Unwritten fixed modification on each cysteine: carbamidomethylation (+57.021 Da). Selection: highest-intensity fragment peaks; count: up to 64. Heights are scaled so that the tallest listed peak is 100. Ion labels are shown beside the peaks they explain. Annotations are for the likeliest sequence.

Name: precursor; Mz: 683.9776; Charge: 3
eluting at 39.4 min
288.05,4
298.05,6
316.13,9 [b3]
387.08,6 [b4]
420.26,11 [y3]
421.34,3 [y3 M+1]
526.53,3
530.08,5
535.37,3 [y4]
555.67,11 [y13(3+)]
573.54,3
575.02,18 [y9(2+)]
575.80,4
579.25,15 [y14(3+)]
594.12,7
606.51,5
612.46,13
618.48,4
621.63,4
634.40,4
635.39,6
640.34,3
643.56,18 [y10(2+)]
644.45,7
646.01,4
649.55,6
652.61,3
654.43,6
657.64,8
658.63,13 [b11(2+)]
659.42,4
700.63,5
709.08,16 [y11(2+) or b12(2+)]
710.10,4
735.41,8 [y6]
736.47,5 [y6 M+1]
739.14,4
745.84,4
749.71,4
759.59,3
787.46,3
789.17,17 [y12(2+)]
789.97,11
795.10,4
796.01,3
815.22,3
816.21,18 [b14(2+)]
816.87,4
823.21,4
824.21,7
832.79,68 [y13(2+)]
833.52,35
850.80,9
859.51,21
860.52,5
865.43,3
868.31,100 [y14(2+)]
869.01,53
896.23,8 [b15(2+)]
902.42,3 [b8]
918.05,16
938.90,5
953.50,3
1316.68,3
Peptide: (+27.99)-STVASCMHRQETVDCLK
Estimated confidence: 0.80
Competing matches: S(+27.99)TVASCMHRQETVDCLK (0.05); something unlisted (0.15)
The doubt is over which residue is modified.
Observed mass: 2048.911 Da

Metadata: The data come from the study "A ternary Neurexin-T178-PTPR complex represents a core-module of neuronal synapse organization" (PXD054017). Species listed for the study: Mus musculus and Rattus norvegicus. The sample: material: brain membrane fraction; treatment: affinity purification with anti-RTN4R; method: Orbitrap Elite, CID top10. The digest was prepared with trypsin. Fragments were measured at unit resolution, so match them within 0.5 m/z.